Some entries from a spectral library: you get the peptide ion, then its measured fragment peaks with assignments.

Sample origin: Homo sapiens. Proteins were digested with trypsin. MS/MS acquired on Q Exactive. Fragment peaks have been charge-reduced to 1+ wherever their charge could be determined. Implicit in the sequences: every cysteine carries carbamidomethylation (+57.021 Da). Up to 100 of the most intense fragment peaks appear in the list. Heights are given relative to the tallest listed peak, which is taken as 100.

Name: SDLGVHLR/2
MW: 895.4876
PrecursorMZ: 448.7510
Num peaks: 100
101.071 8
102.056 5
104.054 13
110.072 37 imm. H
112.088 4 imm. R-NH3
113.072 1
115.051 7
115.087 3
117.066 4
117.103 1
119.050 1
120.081 27
124.040 11
129.103 25 int(GV-CO)
130.087 11
131.082 4
131.118 2
133.044 3
136.076 34
139.087 2
141.067 2
143.118 7 int(LG-CO)
145.061 11
147.113 12
156.078 1
157.061 20
157.098 4 int(GV)
157.110 2 y1-H2O
158.092 2 y1-NH3
166.062 2
169.134 6
171.113 3 int(LG)
171.150 2
173.130 10
175.072 13 a2
175.120 41 y1
183.113 2
183.149 1
185.093 2
188.038 3
197.129 4
199.182 2
201.124 24 int(DL-CO)
203.067 19 b2
209.057 1
211.109 1
213.136 12
218.061 2
223.156 3 int(HL-CO)
225.125 1
229.119 5 int(DL)
233.165 6
248.140 1
249.161 1
251.151 6 int(HL)
252.110 2
262.670 3 y4++
267.116 6
268.166 2
286.140 2 int(DLG)
288.204 13 y2
294.157 6 int(GVH)
316.152 2 b3
321.706 9
333.087 4
335.148 1
345.172 2
373.173 7 b4
385.223 2
386.218 2
395.232 2
396.228 3 y7-H2O++
398.218 5
407.240 2 int(LGVH)
408.238 7 y3-NH3
425.212 2
425.264 35 y3
436.241 2
458.273 5
467.272 8
479.762 1
499.299 4
510.243 1
522.271 3
524.333 14 y4
564.328 9 y5-NH3
566.342 6
581.354 100 y5
581.446 2
617.329 1
628.380 11
636.359 11
642.407 2
663.392 19
690.340 1
692.375 6
694.439 43 y6
751.421 1
809.467 2 y7
856.403 10
Reliability: 99%

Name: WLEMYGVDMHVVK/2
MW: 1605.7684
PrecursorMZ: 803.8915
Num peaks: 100
101.071 6
102.056 8 imm. E
104.053 7 imm. M
110.072 33 imm. H
120.081 31
129.103 22 y1-H2O
130.065 20
130.086 10 y1-NH3
132.080 8
133.043 5
136.076 19 imm. Y
143.118 4
144.081 3
147.113 19 y1
157.098 3 int(GV)
159.092 56 imm. W
167.081 3
169.134 10
170.060 5
171.113 3
175.120 13
185.091 3
187.086 10
197.128 6
198.127 2
199.108 6
200.144 22
201.123 3
209.140 6 int(HV-CO)
215.139 3 int(LE-CO)
227.102 14
227.154 10
228.134 2
233.096 7
237.134 7 int(HV)
243.081 2
243.133 11 int(LE)
246.179 12 y2
255.149 47
269.108 6 int(MH)
272.176 100 a2
283.144 9
298.141 5
300.171 39 b2
303.153 3
304.071 2
340.162 3
345.251 3 y3
368.175 4 int(MHV)
384.133 7 int(DMH)
412.186 7
429.212 27 b3
467.244 2 int(MHVV)
482.306 13 y4
483.200 6 int(VDMH)
488.319 7
512.228 2
540.224 10
548.284 2
582.271 3
611.296 3
613.353 17 y5
639.290 14
675.300 2
692.341 6
703.287 8
728.374 7 y6
738.356 9
753.857 2
760.435 3
774.366 3
806.329 3
827.450 7 y7
829.395 8
834.328 6
884.464 32 y8
901.420 3
933.389 6
935.351 3
963.374 6
976.459 5
1007.490 9
1034.433 5
1047.532 17 y9
1048.522 6
1062.432 9
1076.490 3
1090.495 5
1095.522 3
1161.485 3
1178.571 11 y10
1179.553 8
1191.552 9
1209.556 3
1279.588 3
1280.605 4
1289.625 2 y11-H2O
1307.613 28 y11
1420.683 3 y12
1589.748 11
Reliability: 99%

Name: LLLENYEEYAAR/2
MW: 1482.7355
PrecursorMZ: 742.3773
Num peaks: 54
101.071 1
102.056 2 imm. E
110.072 3
112.087 2 imm. R-NH3
115.087 2
120.081 5
129.066 1
129.103 5
130.087 1
136.076 8 imm. Y
147.113 2
158.092 2 y1-NH3
159.092 4
173.129 3
175.119 10 y1
183.113 2
197.128 2
199.181 22 a2
201.124 2
215.139 5
225.124 2
227.176 20 b2
243.134 6
244.093 3
245.125 1
272.173 4
317.194 2 y3
340.260 2 b3
357.178 2 int(LEN)
370.221 5
383.190 4
411.189 6
480.259 5 y4
514.299 2
579.336 3
609.301 6 y5
738.344 12 y6
765.431 1
795.411 11
831.467 2
901.407 9 y7
908.497 7
998.428 3 y8-NH3
1015.447 17 y8
1071.581 1
1072.551 2
1095.474 1
1112.645 14
1126.476 4 y9-H2O
1144.492 17 y9
1257.578 20 y10
1438.853 14
1464.841 10
1481.857 100
Reliability: 99%

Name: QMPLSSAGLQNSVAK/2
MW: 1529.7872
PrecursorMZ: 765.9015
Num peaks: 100
101.072 13 a1
104.053 22 imm. M
110.072 4
120.081 3
129.066 2
129.103 17 y1-H2O
130.086 4 y1-NH3
136.075 10
139.087 5
141.741 2
145.097 10
146.063 2
147.113 13 y1
166.098 8
167.081 63
172.116 12
173.092 4
174.058 8
175.119 26
183.149 73
184.092 3
184.108 69
184.125 2
187.089 2
197.128 3
198.086 2 int(SAG-H2O)
201.123 4 y2-NH3
211.144 29
214.101 39
215.084 3
215.138 3
216.099 2 int(SAG)
217.137 48
218.151 14 y2
232.111 42 a2
242.095 26 b2-H2O
242.149 2 int(AGL)
244.093 3
245.132 16
246.156 14
260.107 16 b2
270.180 7
280.165 8 int(PLS-H2O)
289.086 14
298.176 27 int(PLS)
302.154 3
315.131 3
317.218 4 y3
328.168 11
329.182 3 int(SAGL)
340.133 24 b3-NH3
346.179 4
357.159 4 b3
360.121 17
367.197 4
375.195 14
399.863 3
404.250 4 y4
424.242 3
425.222 3
428.247 3
438.235 3
454.132 2
490.226 3
513.269 4 int(PLSSAG)
516.240 2
518.292 15 y5
521.735 2
540.242 2 b5-NH3
622.771 18
627.837 3 y13-NH3++
646.351 14 y6
653.289 7
701.355 9
727.337 3
740.316 19
757.795 8
759.426 12
816.457 50 y8
826.400 3
871.357 29
881.386 3
887.489 25 y9
938.402 3
974.524 39 y10
986.385 31
1025.416 4
1044.536 3 y11-NH3
1061.557 77 y11
1097.402 9
1098.432 4
1114.452 18
1174.634 24 y12
1185.495 20
1186.481 7
1254.672 3 y13-NH3
1271.696 100 y13
1273.667 3
1286.526 28
1358.470 4
Reliability: 99%